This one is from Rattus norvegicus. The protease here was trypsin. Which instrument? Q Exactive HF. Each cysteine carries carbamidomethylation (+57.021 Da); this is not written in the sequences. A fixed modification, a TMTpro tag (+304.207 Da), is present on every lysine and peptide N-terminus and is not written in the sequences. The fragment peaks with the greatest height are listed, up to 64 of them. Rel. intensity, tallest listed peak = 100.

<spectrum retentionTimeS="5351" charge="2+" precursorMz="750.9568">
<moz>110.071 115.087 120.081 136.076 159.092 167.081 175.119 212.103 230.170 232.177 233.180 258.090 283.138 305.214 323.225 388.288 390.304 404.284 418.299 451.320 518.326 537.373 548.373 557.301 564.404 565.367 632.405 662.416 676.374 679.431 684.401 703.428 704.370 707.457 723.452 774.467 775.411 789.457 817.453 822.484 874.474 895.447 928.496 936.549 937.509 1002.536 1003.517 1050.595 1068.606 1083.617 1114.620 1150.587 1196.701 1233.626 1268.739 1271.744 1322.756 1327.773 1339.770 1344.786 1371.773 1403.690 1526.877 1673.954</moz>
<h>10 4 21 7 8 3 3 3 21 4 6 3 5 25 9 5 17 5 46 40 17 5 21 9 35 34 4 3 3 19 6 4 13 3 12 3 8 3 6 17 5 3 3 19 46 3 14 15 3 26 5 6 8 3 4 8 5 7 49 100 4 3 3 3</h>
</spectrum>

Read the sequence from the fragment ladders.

Converting the precursor at m/z 750.9568 (2+) to neutral mass gives 1499.899 Da.

y-ion ladder, read starting at the C-terminus, from H2O plus a proton (19.018):
y1 451.320: +432.302 = K(+304.21)
y2 564.404: +113.084 = L/I
y3 679.431: +115.027 = D
y5 936.549: +257.118 = a gap that may be A + W, or E + Q (this step gives no order)
y6 1083.617: +147.068 = F
Gap between the last y ion and the whole peptide (MH+): 417.29 = L/I with the terminal +304.21

b ions, from the N-terminus, starting at a proton (1.007):
b1 418.299: +417.292 = L/I with the terminal +304.21
b2 565.367: +147.068 = F
b4 822.484: +257.117 = a gap that may be A + W, or E + Q (this step gives no order)
b5 937.509: +115.025 = D
b6 1050.595: +113.086 = L/I
Mass difference, last b ion to MH+ minus H2O: 432.30 = K(+304.21)

Partial sequence: LF[257.117 Da]DLK. Each L may be isoleucine.

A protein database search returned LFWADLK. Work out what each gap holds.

257.117: WA, 257.116 by calculation
Its calculated mass is 1499.900 Da, and the precursor gives 1499.899.

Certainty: strong
Ion assignments:
ion	m/z
imm F	120.081
imm W	159.092
whole tag	305.214
a1	390.304
b1	418.299
y1	451.320
a2	537.373
y2	564.404
b2	565.367
y3	679.431
a3	723.452
b4	822.484
y5	936.549
b5	937.509
b6	1050.595
y6	1083.617